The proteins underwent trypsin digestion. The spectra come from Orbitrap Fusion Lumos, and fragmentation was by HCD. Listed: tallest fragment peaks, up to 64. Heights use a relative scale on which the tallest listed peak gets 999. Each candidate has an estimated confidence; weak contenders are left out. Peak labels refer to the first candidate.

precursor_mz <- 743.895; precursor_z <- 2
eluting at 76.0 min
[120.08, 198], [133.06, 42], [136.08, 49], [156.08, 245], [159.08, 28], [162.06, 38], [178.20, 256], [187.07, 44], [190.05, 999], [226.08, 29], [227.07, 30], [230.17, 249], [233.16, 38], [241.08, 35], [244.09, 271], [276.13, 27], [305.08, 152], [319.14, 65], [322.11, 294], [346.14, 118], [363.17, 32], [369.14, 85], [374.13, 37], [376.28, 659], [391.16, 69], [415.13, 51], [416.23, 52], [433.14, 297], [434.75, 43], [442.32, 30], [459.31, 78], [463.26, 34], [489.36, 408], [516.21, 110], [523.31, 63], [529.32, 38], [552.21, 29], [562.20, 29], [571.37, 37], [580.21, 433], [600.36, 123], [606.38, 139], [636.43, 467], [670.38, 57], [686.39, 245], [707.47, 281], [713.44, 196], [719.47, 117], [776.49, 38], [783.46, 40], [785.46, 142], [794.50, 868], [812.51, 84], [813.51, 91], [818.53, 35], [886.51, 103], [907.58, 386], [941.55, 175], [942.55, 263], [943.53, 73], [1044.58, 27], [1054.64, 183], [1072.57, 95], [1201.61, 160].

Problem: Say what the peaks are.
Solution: b1 = 190.05, y5 = 794.50, y1 = 376.28, y3 = 636.43, b4 = 580.21, y2 = 489.36, y6 = 907.58, b3 = 433.14, y4 = 707.47, DQ internal = 244.09, intact tag = 230.17, Imm-F = 120.08, y7 = 1054.64, b2 = 305.08, b4-CH4SO = 516.21, b3-CH4SO = 369.14, DQF internal = 391.16, b3-H2O = 415.13, a1 = 162.06, y5-H2O = 776.49, b2-CH4SO = 241.08, a4 = 552.21, b4-H2O = 562.20, SA internal = 159.08, QF internal = 276.13

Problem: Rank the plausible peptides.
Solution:
#1 [Acetyl]-M[Oxidation]DQFISAFLK[TMT6plex] - almost certain